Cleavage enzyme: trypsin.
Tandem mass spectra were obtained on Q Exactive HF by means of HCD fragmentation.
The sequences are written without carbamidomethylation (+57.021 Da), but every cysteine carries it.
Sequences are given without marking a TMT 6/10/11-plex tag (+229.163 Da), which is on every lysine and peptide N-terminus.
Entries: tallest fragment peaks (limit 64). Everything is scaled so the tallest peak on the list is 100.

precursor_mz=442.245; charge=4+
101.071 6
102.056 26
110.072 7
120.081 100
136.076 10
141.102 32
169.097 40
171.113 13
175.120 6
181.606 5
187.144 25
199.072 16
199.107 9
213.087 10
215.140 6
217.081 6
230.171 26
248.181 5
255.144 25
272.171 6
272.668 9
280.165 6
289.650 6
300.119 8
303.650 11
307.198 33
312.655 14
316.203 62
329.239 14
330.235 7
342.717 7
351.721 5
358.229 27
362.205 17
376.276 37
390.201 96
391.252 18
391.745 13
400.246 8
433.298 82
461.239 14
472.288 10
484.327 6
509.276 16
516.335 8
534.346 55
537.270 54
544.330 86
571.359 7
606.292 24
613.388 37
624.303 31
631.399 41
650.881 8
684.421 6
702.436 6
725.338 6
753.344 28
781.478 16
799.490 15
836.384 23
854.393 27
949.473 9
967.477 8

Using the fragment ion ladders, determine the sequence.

The uncharged mass of the precursor at m/z 442.245 (4+) is 1764.951 Da.

Take water plus a proton (19.018) as the start and read the y series from the C-terminus:
y1 376.276: +357.258 = K(+229.16)
y2 433.298: +57.022 = G
y3 534.346: +101.048 = T
y4 631.399: +97.053 = P
y5 702.436: +71.037 = A
y6 799.490: +97.054 = P
What remains between the final y ion and the whole peptide (MH+)? 966.47 = a gap, left open

The b-ion series, read from the N-terminus, with a start of 1.007 (one proton):
b1 390.201: +389.194 = C(+57.02) with the terminal +229.16
b2 537.270: +147.069 = F
b3 624.303: +87.033 = S
b4 753.344: +129.041 = E
b5 854.393: +101.049 = T
b6 967.477: +113.084 = L/I

Answer: the peptide is CFSETIPAPTGK, with calculated mass 1764.949 Da. The steps do not tell L from I, so the letters chosen there are not shown by the ladders.

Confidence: secure, 99%
Annotation: immonium E = 102.056 | immonium F = 120.081 | int(PA-CO) = 141.102 | int(PA) = 169.097 | int(PT-CO) = 171.113 | int(TI-CO) = 187.144 | int(SE-H2O) = 199.072 | int(PT) = 199.107 | int(TI) = 215.140 | int(SE) = 217.081 | cleaved tag = 230.171 | y4-H2O++ = 307.198 | y4++ = 316.203 | y5-H2O++ = 342.717 | y5++ = 351.721 | a1 = 362.205 | y1 = 376.276 | b1 = 390.201 | y6++ = 400.246 | y2 = 433.298 | a2 = 509.276 | y3-H2O = 516.335 | y3 = 534.346 | b2 = 537.270 | b3-H2O = 606.292 | y4-H2O = 613.388 | b3 = 624.303 | y4 = 631.399 | y5-H2O = 684.421 | y5 = 702.436 | b4 = 753.344 | y6-H2O = 781.478 | y6 = 799.490 | b5-H2O = 836.384 | b5 = 854.393 | b6-H2O = 949.473 | b6 = 967.477